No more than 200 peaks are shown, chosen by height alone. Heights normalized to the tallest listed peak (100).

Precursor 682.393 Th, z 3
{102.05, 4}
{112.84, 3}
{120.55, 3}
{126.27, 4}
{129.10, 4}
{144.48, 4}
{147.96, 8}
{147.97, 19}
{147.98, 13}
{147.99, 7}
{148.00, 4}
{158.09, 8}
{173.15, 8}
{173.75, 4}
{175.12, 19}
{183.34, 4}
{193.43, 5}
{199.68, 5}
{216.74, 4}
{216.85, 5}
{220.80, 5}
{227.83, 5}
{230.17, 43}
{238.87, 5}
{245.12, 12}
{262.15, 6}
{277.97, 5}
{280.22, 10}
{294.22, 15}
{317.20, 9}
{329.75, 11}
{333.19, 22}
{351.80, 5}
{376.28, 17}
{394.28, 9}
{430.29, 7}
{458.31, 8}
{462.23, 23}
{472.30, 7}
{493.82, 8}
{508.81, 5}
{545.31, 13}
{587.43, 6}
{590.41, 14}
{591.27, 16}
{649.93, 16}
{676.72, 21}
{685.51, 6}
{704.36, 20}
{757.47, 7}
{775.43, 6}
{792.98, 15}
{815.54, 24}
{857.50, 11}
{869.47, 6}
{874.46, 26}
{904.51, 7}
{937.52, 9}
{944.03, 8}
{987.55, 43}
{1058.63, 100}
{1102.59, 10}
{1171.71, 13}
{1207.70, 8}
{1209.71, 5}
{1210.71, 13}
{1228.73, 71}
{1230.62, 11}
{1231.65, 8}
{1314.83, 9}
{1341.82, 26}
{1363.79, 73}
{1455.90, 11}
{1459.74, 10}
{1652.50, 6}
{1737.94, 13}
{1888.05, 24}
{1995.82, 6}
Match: (tmt)-K(tmt)VEQDLGLLEEASR
Confidence: 99%
PTMs: a TMT 6/10/11-plex tag on the N-terminus and a TMT 6/10/11-plex tag on K1
Molecular formula: C83[13C]8H155N21[15N]2O29
Protein: Envoplakin (EVPL, A0A8P0SAJ2)
Position in protein: 1181-1194
Taxon: Canis lupus
Order not shown by the fragments: V2-E3
Assignments: y1 = 175.12, y2 = 262.15, y3 = 333.19, y4 = 462.23, y5 = 591.27, y6 = 704.36, y8 = 874.46, y9 = 987.55, y11 = 1230.62, b1 = 587.43, b1++ = 294.22, b3 = 815.54, b4++ = 472.30, b5 = 1058.63, b6 = 1171.71, b7 = 1228.73, b8 = 1341.82, y1-NH3 = 158.09, y2-NH3 = 245.12, imm. E = 102.05, cleaved tag = 230.17

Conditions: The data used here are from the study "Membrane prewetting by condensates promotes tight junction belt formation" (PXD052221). The sample analysed here came from Canis lupus familiaris. Sample conditions: strain: MDCK-II. The protease used was trypsin. Acquisition instrument: Orbitrap Fusion Lumos.